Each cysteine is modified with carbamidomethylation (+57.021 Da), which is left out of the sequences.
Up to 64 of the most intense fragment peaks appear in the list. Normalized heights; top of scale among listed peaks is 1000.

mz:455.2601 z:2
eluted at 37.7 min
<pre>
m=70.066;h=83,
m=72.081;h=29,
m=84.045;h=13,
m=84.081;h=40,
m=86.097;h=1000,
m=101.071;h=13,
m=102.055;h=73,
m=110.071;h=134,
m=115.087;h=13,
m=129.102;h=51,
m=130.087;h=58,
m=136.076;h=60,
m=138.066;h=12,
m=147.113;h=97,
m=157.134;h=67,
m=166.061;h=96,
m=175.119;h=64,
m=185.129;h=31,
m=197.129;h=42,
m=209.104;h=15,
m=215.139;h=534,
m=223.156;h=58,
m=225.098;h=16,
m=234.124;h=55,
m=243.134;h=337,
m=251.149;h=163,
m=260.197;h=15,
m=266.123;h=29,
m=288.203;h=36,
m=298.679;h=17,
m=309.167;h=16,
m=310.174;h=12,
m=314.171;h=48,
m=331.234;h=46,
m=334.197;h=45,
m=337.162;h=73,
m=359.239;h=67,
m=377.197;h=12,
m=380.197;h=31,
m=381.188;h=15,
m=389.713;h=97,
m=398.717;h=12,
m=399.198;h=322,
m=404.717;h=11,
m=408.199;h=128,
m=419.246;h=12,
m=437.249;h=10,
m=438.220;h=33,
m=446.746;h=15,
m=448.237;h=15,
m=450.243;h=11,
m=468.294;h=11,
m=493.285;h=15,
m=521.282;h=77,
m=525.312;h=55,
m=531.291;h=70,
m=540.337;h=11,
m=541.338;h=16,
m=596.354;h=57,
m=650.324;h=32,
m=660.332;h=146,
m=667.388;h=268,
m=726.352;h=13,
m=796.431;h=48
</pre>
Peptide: LEAAGHAIK
P(correct): 0.99
Modified residues: none
Precursor mass error: -2.5 ppm
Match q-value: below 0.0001
From protein: chitinase (chiC, Q9I1H5)
Residues: 293-301
Stretches of unproven order: none
Fragment ions: 84.045: immonium E-H2O; 84.081: immonium K-NH3; 86.097: immonium L/I; 102.055: immonium E; 110.071: immonium H; 129.102: y1-H2O; 130.087: y1-NH3; 147.113: y1; 157.134: int(AI-CO); 185.129: int(AI); 209.104: int(HA); 215.139: a2; 243.134: b2; 260.197: y2; 266.123: int(AGH); 298.679: y6 2+; 314.171: b3; 331.234: y3; 334.197: y7 2+; 337.162: int(AAGH); 389.713: y8-H2O 2+; 398.717: y8 2+; 446.746: precursor-NH3 2+; 468.294: y4; 525.312: y5; 596.354: y6; 650.324: b7; 667.388: y7; 796.431: y8

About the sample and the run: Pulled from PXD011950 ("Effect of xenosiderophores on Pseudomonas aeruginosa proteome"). Biological source: Pseudomonas aeruginosa PAO1. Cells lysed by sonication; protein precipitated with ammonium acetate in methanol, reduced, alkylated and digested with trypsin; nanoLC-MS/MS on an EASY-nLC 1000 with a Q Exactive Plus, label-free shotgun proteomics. Conditions of this sample: strain: PAO1; material: cell lysate; medium: iron-starvation medium. The enzyme used for digestion was trypsin.